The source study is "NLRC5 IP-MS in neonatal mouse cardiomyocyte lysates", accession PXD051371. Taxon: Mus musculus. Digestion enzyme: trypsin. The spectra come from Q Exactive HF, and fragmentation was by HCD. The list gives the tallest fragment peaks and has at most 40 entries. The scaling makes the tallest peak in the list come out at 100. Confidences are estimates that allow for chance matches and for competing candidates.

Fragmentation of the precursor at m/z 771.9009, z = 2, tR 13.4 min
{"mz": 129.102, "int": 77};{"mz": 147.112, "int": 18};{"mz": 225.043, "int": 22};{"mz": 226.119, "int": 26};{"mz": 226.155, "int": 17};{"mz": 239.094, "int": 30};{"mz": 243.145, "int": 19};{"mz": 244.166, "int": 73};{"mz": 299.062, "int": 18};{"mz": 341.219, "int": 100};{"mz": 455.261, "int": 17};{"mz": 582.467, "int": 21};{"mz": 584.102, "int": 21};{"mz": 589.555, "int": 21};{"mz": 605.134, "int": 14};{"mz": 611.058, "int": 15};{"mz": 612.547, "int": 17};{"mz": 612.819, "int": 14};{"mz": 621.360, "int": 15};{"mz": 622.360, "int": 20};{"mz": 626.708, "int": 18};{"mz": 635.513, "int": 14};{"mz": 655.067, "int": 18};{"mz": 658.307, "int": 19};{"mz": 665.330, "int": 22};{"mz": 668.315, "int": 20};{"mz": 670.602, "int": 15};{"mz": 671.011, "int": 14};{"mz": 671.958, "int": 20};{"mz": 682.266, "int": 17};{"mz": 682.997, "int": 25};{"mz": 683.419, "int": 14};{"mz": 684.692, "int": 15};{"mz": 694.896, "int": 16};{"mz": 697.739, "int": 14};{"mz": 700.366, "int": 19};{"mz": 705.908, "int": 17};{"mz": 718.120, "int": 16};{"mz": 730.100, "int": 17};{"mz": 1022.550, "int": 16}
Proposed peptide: VNKDDIQKM[Oxidation]NPPK, very likely, 90%
Molecular formula: C65H111N19O22S; Monoisotopic mass: 1541.7872 Da; Mass error: +0.0 ppm; Bond coverage: 4 of 12; Neutral mass: 1541.787 Da
Marked peaks:
129.102	y(1)-H2O
147.112	y(1)
226.155	y(2)-H2O
244.166	y(2)
341.219	y(3)
455.261	y(4)
668.315	b(6)-NH3